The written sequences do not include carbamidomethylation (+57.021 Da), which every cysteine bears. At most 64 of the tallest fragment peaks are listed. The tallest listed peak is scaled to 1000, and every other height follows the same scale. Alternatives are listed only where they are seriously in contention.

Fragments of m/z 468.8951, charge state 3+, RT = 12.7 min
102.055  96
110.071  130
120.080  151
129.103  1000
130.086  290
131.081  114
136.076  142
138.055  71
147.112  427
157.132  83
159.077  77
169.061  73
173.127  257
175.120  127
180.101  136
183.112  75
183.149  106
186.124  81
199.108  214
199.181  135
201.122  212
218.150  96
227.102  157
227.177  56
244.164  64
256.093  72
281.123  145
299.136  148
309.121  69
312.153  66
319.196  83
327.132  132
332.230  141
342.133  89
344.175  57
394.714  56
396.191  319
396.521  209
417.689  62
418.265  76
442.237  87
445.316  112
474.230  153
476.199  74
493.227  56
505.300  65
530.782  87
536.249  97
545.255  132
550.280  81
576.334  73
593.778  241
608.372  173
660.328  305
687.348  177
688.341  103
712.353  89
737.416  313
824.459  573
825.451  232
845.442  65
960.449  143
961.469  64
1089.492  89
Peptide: EGSAILM(+15.99)HTSSQK (0.90)
Modified residues: oxidation on M7; Elemental formula: C57H97N17O22S; Theoretical neutral mass: 1403.6715 Da; Mass error: -5.7 ppm; Share of listed intensity explained: 30%; Order not shown by the fragments: E1-A4, T9-Q12
Fragment annotation: 102.055 (a1); 110.071 (imm(H)); 129.103 (y1-H2O); 130.086 (y1-NH3); 147.112 (y1); 159.077 (a2); 169.061 (b2-H2O); 256.093 (b3-H2O); 327.132 (b4-H2O); 344.175 (y6++); 417.689 (y7++); 474.230 (y8++); 530.782 (y9++); 550.280 (y5); 687.348 (y6)

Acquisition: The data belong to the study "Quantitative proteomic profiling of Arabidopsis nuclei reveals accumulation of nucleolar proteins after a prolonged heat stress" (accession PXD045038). The sample was prepared from Arabidopsis thaliana. The sample: strain: Col-0; material: seedling nuclei; time: 15-day-old seedlings; medium: MS medium with 1% sucrose; extract: nuclear protein extract. Digest: trypsin. Spectra from Q Exactive Plus.